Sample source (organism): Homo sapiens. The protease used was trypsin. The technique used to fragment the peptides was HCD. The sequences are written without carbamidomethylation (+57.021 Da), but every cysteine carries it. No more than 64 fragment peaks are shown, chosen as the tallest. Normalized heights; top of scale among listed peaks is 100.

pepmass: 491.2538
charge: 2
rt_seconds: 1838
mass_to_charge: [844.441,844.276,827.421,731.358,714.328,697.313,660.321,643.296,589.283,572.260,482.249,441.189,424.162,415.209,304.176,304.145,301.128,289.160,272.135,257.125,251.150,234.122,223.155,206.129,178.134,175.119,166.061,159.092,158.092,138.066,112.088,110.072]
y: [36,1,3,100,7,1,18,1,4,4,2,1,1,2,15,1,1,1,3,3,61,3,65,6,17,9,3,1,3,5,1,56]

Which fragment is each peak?
m/z 175.12: y1 +R
m/z 289.16: y2 +N
m/z 589.28: y4 +NW
m/z 660.32: y5 +A
m/z 731.36: y6 +A
m/z 844.44: y7 +L
m/z 251.15: b2 +HL
m/z 158.09: y1-17
m/z 272.14: y2-17
m/z 572.26: y4-17
m/z 643.30: y5-17
m/z 714.33: y6-17
m/z 827.42: y7-17
m/z 304.18: b3-18
m/z 223.16: a2
m/z 482.25: precursor-18^2+
m/z 257.13: internal AAN
m/z 301.13: internal NW
m/z 110.07: imm H
m/z 112.09: imm R-17
m/z 159.09: imm W

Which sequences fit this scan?
1. HLAANWNR | 99%

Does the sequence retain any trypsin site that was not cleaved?
None were missed.

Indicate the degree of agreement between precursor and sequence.
Calculation gives m/z 491.2543, hence an error of -1.0 ppm.

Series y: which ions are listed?
y1, y2, y4, y5, y6 and y7.

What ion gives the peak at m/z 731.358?
m/z 731.358 is assigned as y6, that is, the last 6 residues (AANWNR), charge 1+.